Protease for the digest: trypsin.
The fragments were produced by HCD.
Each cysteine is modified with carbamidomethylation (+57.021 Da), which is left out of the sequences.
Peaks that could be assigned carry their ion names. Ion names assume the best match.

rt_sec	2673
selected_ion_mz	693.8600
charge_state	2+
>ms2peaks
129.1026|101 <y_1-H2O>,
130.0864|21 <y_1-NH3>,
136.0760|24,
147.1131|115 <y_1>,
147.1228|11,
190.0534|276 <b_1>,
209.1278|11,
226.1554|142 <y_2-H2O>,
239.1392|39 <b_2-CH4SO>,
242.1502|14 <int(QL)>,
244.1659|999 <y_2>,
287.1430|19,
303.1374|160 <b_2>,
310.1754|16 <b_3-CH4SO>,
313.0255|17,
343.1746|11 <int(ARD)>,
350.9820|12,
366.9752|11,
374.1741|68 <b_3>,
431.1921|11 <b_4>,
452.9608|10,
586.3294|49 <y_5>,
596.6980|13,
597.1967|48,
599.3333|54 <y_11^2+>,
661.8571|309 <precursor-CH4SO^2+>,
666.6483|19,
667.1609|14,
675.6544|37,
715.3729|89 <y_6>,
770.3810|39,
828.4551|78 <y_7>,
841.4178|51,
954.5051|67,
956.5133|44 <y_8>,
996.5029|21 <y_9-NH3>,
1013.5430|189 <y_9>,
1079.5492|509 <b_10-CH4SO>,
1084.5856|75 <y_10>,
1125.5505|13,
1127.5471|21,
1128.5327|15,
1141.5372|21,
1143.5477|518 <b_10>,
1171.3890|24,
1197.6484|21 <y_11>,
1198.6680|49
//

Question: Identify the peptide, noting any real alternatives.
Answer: (ac)-M(ox)LAGQLEARDPK (0.99)

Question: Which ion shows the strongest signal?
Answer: The peak at m/z 244.1659 is assigned to y_2, which represents the last 2 residues (PK), charge 1+.

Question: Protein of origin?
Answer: T-complex protein 10A homolog 1 (TCP10L, Q8TDR4), residues 1 to 12.